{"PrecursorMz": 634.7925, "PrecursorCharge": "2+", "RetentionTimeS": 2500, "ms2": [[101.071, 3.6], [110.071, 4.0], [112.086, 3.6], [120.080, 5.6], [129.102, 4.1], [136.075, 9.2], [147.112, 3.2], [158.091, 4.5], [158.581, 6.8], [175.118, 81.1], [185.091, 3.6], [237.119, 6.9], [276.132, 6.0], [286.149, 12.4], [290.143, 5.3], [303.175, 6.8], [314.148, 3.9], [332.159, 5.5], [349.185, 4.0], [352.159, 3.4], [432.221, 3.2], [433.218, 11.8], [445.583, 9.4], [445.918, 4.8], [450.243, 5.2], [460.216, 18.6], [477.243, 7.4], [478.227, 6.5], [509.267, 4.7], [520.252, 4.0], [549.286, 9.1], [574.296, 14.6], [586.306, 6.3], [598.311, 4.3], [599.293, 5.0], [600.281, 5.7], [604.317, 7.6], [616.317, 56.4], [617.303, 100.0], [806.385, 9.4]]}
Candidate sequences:
  YGNQPGLTMC[+57.0215]K, 0.40
  other, 0.60
Observed mass: 1267.570 Da
Peak annotations:
  101.071 Imm-Q
  129.102 y1-H2O
  136.075 Imm-Y
  147.112 y1
  806.385 y7

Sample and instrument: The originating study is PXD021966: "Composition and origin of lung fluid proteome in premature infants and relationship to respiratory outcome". Sample: Homo sapiens. Sample conditions: material: tracheal aspirate; clinical group: intubated premature infant with lung injury. The digesting enzyme was trypsin. Mass spectrometer Q Exactive, fragmentation HCD.